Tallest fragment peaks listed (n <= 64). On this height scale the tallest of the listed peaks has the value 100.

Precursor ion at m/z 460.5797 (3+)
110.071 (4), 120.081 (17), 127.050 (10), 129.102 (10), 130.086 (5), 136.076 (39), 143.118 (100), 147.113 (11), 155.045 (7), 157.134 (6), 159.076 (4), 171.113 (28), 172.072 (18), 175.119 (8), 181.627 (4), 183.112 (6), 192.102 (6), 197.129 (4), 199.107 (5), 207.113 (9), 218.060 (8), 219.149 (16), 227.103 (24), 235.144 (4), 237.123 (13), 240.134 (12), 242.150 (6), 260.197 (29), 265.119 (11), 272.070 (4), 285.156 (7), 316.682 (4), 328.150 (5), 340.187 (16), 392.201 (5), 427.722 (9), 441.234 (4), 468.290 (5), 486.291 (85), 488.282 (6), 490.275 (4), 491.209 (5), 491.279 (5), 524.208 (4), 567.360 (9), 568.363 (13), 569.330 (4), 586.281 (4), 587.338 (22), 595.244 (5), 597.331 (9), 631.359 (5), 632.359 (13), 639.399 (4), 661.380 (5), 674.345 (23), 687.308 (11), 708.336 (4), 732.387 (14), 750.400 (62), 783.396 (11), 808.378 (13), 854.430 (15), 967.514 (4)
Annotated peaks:
* 110.071 = Imm-H
* 129.102 = y1-H2O
* 130.086 = y1-NH3
* 147.113 = y1
* 155.045 = b2-NH3
* 172.072 = b2
* 260.197 = y2
* 285.156 = b3
* 392.201 = y7(2+)
* 427.722 = y8(2+)
* 468.290 = y4
* 597.331 = b6
* 783.396 = b8
* 854.430 = y8
* 967.514 = y9
Peptide call: GNLQLAGEEHALK - 0.99
Precursor error: -2.3 ppm | Matched intensity: 18% | Backbone bonds with an ion: 9 of 12 | Neutral mass: 1378.717 Da | Cleavage: one end was not made by the enzyme | Order not fixed by the main ion series: G1-N2, G7-E8, H10-A11

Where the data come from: The material is from Arabidopsis thaliana. Immunoprecipitation of tagged DCS proteins, on-bead Lys-C/trypsin digestion, StageTip cleanup; Easy-nLC 1200 with a 35 cm C18 column, 75 min gradient; Orbitrap Eclipse DDA with HCD fragmentation and ion-trap MS2. Digestion: trypsin. Fragmentation | HCD.